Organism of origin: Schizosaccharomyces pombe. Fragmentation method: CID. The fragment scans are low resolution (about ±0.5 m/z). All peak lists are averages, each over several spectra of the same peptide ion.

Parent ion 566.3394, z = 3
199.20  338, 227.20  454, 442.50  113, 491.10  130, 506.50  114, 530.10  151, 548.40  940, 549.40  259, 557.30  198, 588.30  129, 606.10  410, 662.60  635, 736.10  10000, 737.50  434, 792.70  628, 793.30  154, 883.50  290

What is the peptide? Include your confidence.
ILFLDVLFPLELHK (0.99)

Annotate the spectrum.
883.50	y7
548.40	y9^2+ +VL
606.10	y10^2+ +D
662.60	y11^2+ +L
736.10	y12^2+ +F
792.70	y13^2+ +L
227.20	b2 +IL

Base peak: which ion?
m/z: 736.10 | Ion: y12^2+ | Description: the last 12 residues (FLDVLFPLELHK), charge 2+

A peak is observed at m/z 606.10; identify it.
mz=606.10; ion=y10^2+; description=the last 10 residues (DVLFPLELHK), charge 2+

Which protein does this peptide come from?
UDP-glucose:glycoprotein glucosyltransferase (gpt1, Q09140), residues 1241 to 1254.